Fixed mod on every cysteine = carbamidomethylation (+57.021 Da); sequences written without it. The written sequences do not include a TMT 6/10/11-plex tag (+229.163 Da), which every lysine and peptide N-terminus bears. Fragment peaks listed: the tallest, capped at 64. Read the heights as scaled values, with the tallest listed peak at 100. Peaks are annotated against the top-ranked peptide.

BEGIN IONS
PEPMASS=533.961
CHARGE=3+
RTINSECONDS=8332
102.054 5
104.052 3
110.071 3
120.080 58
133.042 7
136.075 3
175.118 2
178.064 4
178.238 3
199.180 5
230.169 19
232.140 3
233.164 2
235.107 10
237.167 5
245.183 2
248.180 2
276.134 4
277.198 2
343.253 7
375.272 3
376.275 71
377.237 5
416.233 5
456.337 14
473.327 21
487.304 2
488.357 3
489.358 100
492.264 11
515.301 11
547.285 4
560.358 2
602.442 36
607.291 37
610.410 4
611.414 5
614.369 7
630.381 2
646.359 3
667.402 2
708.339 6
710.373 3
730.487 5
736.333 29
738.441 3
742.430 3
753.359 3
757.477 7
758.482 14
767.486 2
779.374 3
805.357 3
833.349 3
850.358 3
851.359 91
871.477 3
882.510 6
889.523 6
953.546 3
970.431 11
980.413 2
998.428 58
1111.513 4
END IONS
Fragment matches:
y2: 489.358
b5: 851.359
y1: 376.275
imm F: 120.080
b6: 998.428
b3: 607.291
y3: 602.442
b4: 736.333
intact tag: 230.169
a6: 970.431
b2: 492.264
a4: 708.339
imm E: 102.054
b1: 377.237
b7: 1111.513
b5-H2O: 833.349
y2++: 245.183
b6-H2O: 980.413
First choice: FDDEN[Deamidated]FILK
Confidence: 99%
Mods: deamidation on N5
Elemental formula: C69[13C]8H116N12[15N]2O22
Backbone bonds with an ion: 8 of 8
Order not fixed by the main ion series: none

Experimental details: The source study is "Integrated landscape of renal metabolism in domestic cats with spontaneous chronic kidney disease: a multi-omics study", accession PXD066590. Organism of origin: Felis catus. Conditions of this sample: material: kidney cortex. The enzyme used for digestion was trypsin. Data acquired on Orbitrap Fusion Lumos.